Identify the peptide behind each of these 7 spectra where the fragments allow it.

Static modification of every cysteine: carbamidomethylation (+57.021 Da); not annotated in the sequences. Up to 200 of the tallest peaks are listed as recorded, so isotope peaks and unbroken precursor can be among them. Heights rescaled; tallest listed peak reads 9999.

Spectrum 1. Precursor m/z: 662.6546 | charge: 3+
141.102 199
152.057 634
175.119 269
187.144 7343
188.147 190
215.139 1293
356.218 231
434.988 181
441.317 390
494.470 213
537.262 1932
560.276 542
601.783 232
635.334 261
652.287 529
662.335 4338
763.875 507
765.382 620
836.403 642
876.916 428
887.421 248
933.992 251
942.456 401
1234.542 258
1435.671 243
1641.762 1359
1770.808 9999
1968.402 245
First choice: none found

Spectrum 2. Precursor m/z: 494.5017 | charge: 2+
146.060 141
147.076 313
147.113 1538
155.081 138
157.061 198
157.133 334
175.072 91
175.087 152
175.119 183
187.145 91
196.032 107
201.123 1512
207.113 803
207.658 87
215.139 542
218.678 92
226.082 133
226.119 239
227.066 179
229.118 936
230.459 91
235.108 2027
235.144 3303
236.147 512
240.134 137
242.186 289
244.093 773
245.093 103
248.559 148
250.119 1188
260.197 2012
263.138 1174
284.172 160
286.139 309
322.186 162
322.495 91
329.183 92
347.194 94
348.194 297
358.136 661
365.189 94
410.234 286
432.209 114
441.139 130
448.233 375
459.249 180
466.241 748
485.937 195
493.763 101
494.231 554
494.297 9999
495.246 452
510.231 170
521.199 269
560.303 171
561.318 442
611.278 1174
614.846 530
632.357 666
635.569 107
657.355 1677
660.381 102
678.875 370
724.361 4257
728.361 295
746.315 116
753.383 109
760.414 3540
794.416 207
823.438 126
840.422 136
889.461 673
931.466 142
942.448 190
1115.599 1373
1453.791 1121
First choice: not identified

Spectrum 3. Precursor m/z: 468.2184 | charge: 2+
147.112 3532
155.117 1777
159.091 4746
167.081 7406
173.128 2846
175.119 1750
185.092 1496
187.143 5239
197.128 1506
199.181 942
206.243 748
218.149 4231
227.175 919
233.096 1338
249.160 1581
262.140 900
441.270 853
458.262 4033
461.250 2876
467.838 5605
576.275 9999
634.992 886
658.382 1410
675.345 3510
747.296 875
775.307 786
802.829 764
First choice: EMVDGWAK
Estimated confidence: fairly confident
Not ruled out: n/a
Peak assignments: y1 at 147.112; immonium W at 159.091; y2 at 218.149; a2 at 233.096; y4 at 461.250; y5 at 576.275; y6 at 675.345

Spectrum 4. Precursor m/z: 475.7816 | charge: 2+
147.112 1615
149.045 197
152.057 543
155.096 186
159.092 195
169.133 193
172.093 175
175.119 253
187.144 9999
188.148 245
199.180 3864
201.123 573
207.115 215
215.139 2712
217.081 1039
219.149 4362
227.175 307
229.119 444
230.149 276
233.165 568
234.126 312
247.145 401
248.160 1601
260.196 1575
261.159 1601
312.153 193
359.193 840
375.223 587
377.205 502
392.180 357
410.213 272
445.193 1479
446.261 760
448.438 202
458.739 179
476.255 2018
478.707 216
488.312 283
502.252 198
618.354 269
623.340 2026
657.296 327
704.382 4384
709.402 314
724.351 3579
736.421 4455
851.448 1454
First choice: TIIFVETK
Estimated confidence: leaning
Not ruled out: n/a
Peak assignments: y1 at 147.112; a2 at 187.144; a2 M+1 at 188.148; int II-CO at 199.180; int VE-CO at 201.123; b2 at 215.139; int FV-CO at 219.149; int II at 227.175; int VE at 229.119; y2-H2O at 230.149; int IF-CO at 233.165; int FV at 247.145; y2 at 248.160; int IF at 261.159; y3-H2O at 359.193; y3 at 377.205; y5 at 623.340; y6 at 736.421

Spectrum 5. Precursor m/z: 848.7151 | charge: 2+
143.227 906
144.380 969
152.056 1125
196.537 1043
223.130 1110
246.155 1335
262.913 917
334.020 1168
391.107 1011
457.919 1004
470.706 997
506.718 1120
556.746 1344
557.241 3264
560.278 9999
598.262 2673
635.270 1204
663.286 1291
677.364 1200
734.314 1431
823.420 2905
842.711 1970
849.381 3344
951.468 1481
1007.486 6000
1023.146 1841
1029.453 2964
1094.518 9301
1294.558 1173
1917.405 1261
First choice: none found

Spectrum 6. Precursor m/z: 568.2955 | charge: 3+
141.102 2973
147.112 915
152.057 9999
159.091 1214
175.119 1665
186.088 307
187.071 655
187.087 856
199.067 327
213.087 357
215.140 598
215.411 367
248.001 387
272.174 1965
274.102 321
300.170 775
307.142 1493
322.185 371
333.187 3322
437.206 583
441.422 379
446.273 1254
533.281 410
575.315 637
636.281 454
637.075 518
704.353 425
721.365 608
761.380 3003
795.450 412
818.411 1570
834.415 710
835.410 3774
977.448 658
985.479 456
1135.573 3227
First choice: LAHPPPLSEGEELASR
Estimated confidence: confident
Not ruled out: n/a
Peak assignments: y1 at 175.119; int SEG at 274.102; b3 at 322.185; y3 at 333.187; y8-NH3^2+ at 437.206; y4 at 446.273; y5 at 575.315; y6 at 704.353; b14^2+ at 721.365; y7 at 761.380; b8-H2O at 795.450; y9 at 977.448

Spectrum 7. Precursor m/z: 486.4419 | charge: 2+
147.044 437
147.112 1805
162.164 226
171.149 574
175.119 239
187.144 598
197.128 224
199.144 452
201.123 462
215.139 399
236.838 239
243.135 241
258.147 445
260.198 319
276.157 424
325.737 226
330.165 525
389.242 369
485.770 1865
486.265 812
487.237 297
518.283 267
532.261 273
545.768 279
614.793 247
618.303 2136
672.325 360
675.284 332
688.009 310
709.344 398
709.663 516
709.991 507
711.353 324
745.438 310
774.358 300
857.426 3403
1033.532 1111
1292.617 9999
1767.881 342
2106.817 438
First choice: no reliable match

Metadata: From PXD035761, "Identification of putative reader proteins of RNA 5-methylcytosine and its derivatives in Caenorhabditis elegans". Sample from Caenorhabditis elegans. Cleavage enzyme: trypsin. Run on Q Exactive. Processing: isotope clusters collapsed and converted to charge 1; other peaks left as measured.